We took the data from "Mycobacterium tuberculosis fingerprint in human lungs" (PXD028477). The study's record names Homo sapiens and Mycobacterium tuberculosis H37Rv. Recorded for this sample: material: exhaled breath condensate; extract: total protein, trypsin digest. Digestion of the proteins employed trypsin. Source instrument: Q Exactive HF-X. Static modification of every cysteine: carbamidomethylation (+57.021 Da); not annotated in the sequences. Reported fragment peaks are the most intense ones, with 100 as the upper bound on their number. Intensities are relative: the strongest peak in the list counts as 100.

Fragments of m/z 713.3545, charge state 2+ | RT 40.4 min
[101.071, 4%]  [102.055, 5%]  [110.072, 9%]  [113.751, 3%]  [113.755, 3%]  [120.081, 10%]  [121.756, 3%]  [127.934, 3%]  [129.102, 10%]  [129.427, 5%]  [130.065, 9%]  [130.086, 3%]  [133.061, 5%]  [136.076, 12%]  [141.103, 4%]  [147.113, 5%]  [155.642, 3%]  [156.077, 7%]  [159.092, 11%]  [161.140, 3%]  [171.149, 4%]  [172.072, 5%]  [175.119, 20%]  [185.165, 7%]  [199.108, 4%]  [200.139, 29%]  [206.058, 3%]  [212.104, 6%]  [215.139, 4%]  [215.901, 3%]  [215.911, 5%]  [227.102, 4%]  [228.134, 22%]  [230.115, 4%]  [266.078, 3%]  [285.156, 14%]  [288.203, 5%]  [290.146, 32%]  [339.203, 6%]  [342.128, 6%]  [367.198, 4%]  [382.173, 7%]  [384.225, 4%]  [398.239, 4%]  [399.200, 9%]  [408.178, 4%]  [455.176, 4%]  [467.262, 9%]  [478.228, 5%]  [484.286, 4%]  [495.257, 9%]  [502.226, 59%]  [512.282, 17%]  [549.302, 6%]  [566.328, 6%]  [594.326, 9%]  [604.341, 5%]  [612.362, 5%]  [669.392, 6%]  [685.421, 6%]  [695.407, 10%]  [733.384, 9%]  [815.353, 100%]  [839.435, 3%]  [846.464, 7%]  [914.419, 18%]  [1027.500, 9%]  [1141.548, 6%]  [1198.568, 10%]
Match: NLGNLVPTDPDDR (very high)
Monoisotopic mass: 1424.6896 Da
Precursor mass error: +3.4 ppm
Intensity explained: 60%
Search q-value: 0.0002
Annotated peaks:
y(1): 175.12
y(2): 290.15
y(4): 502.23
y(7): 815.35
y(7)(2+): 408.18
y(8): 914.42
y(9): 1027.50
y(10): 1141.55
y(11): 1198.57
b(2): 228.13
b(3): 285.16
b(4): 399.20
b(5): 512.28
b(4)-NH3: 382.17
b(5)-NH3: 495.26
b(6)-NH3: 594.33
a(2): 200.14
a(5): 484.29
int(GN): 172.07
int(PT): 199.11
int(GNLV): 384.23
int(LGNL): 398.24